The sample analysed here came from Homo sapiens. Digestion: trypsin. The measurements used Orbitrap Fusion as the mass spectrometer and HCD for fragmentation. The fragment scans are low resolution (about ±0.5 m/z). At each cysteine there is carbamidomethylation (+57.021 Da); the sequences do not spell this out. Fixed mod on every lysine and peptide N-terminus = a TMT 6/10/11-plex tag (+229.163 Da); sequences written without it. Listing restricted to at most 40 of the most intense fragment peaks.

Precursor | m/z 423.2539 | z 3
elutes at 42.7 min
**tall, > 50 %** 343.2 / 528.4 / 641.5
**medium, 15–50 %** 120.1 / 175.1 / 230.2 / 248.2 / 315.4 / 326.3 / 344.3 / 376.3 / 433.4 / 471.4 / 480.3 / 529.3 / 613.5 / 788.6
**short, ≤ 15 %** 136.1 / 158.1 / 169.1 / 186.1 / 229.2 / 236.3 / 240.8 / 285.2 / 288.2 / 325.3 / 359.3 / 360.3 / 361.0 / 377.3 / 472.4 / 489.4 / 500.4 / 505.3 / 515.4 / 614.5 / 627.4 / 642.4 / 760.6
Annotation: 175.1: y1, 343.2: y3, 480.3: y4, 240.8: y4^2, 627.4: y5, 471.4: b2, 236.3: b2^2, 528.4: b3, 641.5: b4, 788.6: b5, 158.1: y1-NH3, 229.2: y2-NH3, 325.3: y3-H2O, 326.3: y3-NH3, 500.4: a3, 120.1: imm. F, 529.3: b3 M+1, 642.4: b4 M+1
Best match: LQGLFHPAR (secure, 99%)
Error: -0.1 ppm; Backbone bonds with an ion: 6 of 8; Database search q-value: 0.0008; Taxon: Homo sapiens; Measured neutral mass: 1266.740 Da; Cleavage: one end was not made by the enzyme